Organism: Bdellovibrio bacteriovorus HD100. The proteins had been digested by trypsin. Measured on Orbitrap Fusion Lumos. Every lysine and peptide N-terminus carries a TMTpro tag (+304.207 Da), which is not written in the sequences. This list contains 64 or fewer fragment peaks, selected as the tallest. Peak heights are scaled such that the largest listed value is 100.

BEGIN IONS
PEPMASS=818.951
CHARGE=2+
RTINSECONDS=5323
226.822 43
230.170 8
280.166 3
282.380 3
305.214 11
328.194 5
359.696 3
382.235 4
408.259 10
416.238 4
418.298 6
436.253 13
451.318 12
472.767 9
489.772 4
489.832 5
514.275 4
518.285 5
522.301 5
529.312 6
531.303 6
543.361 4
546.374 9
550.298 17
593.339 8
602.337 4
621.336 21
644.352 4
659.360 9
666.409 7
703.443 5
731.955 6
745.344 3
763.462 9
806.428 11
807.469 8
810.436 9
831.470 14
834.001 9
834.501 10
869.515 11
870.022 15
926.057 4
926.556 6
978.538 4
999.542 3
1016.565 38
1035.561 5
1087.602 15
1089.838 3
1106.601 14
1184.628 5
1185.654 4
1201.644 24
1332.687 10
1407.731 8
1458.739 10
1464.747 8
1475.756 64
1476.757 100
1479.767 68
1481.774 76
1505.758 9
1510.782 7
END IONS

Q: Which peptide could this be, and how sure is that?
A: MNAPIFGAWLGR
Probability correct: 99%

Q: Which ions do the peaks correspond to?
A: 305.214 (whole tag), 328.194 (y3-NH3), 408.259 (a1), 436.253 (b1), 514.275 (y4-NH3), 522.301 (a2), 531.303 (y4), 550.298 (b2), 593.339 (a3), 602.337 (y5), 621.336 (b3), 659.360 (y6), 806.428 (y7), 810.436 (precursor-NH3²⁺), 831.470 (b5), 978.538 (b6), 999.542 (y9-NH3), 1016.565 (y9), 1035.561 (b7), 1087.602 (y10), 1106.601 (b8), 1184.628 (y11-NH3), 1201.644 (y11)

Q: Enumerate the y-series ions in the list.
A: y4, y5, y6, y7, y9, y10 and y11.

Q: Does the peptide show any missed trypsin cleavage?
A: Missed sites: 0.